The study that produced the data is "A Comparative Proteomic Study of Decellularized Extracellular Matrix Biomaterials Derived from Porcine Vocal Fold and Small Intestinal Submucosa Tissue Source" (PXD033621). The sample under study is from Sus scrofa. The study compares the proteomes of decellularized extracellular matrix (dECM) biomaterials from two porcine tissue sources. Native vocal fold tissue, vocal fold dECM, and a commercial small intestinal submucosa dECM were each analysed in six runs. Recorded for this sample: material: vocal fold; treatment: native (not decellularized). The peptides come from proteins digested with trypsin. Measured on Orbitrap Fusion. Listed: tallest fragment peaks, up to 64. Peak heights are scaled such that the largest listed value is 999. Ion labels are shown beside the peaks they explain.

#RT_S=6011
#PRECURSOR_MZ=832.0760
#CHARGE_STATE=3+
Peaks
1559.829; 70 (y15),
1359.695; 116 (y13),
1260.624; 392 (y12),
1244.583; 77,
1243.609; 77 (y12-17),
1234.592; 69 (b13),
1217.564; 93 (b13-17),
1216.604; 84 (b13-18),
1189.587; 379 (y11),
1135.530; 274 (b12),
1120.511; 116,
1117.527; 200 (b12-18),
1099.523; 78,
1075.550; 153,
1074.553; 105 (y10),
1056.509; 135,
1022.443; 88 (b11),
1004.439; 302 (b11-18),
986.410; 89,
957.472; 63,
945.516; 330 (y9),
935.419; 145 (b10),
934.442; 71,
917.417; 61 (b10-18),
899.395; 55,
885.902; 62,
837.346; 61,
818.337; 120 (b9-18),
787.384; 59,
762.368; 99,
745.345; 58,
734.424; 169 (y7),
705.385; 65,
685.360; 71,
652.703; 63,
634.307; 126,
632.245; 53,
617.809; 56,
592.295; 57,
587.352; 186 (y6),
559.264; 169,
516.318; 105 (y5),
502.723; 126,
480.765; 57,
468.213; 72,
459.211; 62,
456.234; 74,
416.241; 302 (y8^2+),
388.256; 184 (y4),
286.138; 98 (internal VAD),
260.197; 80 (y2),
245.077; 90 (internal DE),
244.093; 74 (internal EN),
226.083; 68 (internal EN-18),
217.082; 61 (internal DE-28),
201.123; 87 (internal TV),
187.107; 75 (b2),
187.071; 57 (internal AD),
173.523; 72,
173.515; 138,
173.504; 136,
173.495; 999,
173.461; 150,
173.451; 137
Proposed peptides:
- VSN[+0.9840]GAGTM[+15.9949]TVSLVADENPFAQGALK 90%
Matched intensity: 54%
Bond coverage: 14 of 24
Order taken from the database: V1-S2, N3-V10, G22-A23, L24-K25